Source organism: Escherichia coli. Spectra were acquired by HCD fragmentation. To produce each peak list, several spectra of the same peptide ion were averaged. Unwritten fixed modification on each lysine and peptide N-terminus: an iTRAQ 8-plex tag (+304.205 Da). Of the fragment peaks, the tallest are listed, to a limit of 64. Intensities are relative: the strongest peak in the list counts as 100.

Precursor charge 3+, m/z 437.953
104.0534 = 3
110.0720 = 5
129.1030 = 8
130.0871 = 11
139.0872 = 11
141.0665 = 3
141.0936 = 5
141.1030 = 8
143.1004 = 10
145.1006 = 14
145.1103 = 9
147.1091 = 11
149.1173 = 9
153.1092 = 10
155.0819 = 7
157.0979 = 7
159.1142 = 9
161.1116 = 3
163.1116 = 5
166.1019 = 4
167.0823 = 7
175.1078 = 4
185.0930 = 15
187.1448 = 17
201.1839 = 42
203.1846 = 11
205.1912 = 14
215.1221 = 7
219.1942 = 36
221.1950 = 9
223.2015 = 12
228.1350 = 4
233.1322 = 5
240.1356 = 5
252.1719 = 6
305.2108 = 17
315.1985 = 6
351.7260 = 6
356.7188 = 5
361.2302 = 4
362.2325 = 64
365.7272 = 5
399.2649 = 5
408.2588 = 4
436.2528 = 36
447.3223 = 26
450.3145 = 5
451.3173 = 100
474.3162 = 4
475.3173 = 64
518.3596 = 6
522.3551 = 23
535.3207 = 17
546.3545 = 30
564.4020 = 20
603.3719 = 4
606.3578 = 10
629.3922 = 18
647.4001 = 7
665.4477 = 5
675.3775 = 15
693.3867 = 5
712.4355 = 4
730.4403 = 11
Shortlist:
* GLATTIK [0.99]
Mods: only the fixed ones
Monoisotopic mass: 1310.8383 Da
Backbone bonds with an ion: 6 of 6
Source protein: DNA-directed RNA polymerase subunit beta' (rpoC, P0A8T7)
Peak labels: 305.2108 = tag ion, 362.2325 = b1, 447.3223 = a2, 451.3173 = y1, 475.3173 = b2, 518.3596 = a3, 546.3545 = b3, 564.4020 = y2, 629.3922 = b4-H2O, 647.4001 = b4, 665.4477 = y3, 730.4403 = b5-H2O